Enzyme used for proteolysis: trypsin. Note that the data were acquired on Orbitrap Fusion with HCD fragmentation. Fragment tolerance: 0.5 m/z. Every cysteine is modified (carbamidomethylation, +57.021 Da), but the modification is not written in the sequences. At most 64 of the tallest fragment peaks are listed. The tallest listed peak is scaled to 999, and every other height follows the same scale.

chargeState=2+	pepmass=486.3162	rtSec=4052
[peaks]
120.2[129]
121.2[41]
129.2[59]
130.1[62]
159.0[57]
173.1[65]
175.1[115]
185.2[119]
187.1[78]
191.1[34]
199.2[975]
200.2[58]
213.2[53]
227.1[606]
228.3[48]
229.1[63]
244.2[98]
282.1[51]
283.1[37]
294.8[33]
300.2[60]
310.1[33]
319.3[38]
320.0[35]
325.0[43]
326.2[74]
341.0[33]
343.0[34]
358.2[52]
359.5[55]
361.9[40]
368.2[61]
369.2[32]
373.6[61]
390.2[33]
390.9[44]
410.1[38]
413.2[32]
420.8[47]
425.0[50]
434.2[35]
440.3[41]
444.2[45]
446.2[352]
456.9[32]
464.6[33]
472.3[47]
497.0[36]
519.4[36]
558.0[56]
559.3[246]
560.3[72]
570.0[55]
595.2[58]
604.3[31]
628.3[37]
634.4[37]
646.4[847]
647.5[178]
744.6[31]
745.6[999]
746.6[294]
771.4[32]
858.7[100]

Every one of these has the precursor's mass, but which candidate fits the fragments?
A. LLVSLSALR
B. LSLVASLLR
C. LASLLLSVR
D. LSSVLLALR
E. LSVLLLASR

Select A (LLVSLSALR). Matching b and y ions: 11 for A, 6 for B, 3 for C, 6 for D and 7 for E.

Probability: 0.99
Matched peaks: 175.1 y1; 199.2 a2; 227.1 b2; 326.2 b3; 446.2 y4; 559.3 y5; 560.3 y5 13C; 628.3 y6-H2O; 646.4 y6; 647.5 y6 13C; 745.6 y7; 746.6 y7 13C; 858.7 y8